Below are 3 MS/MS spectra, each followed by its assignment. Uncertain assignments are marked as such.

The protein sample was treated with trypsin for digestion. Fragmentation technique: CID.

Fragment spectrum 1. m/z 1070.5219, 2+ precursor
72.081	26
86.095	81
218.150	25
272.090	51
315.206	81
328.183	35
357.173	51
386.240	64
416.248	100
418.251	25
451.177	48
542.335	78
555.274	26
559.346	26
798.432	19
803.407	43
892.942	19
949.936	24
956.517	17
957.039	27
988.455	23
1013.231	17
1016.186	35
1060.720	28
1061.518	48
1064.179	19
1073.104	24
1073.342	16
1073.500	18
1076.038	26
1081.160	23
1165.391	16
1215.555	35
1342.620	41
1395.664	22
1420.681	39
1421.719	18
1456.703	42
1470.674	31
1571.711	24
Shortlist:
  LQDLVETTYEQLPSDAPAK, carrying a sodium ion in place of a proton (+21.982 Da) at an undetermined site, probability 40%
Explained peaks: 72.081 Imm-V, 86.095 Imm-L/I, 218.150 y2, 315.206 y3, 328.183 internal DLV, 357.173 b3, 386.240 y4, 798.432 y8, 949.936 y17 2+, 1061.518 precursor-H2O 2+, 1342.620 b11, 1420.681 y13, 1571.711 y14

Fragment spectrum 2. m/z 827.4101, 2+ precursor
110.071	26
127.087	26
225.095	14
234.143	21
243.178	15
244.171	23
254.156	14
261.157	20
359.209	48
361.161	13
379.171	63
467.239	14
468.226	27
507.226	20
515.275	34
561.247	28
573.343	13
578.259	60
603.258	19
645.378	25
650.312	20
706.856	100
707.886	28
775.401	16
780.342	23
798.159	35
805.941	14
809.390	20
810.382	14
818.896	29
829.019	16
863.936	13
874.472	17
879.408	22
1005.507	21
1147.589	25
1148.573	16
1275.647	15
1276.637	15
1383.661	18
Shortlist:
  GPSHQAAMVMALTSPR, probability 99%
Explained peaks: 110.071 Imm-H, 127.087 a2, 225.095 internal SH, 359.209 y3, 361.161 b4-H2O, 379.171 b4, 507.226 b5, 561.247 b6-NH3, 573.343 y5, 578.259 b6, 706.856 y13 2+, 775.401 y7, 780.342 b8, 818.896 precursor-NH3 2+, 874.472 y8, 879.408 b9, 1005.507 y9, 1147.589 y11, 1275.647 y12

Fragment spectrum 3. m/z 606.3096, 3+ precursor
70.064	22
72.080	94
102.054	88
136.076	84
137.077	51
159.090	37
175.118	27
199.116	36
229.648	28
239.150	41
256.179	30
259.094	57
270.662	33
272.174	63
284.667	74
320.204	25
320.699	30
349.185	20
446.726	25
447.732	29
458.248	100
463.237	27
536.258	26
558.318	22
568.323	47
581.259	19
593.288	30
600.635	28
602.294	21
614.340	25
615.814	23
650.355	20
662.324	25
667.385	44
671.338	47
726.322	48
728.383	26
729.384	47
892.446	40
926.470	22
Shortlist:
  VRSPQVEEYN(+0.98)GVWPR, probability 85%
  VRSPQVEEYNGVWPR selected as M+1, probability 5%
Explained peaks under the best match: 70.064 Imm-P, 72.080 Imm-V, 102.054 Imm-E, 136.076 Imm-Y, 159.090 Imm-W, 175.118 y1, 239.150 b2-NH3, 256.179 b2, 259.094 internal EE, 272.174 y2, 284.667 b5 2+, 446.726 y7 2+, 458.248 y3, 463.237 b8 2+, 536.258 b9-NH3 2+, 568.323 b5, 593.288 b10-H2O 2+, 600.635 precursor-NH3 3+, 602.294 b10 2+, 614.340 y5, 650.355 b6-NH3, 667.385 b6, 671.338 b12-H2O 2+, 729.384 y6, 892.446 y7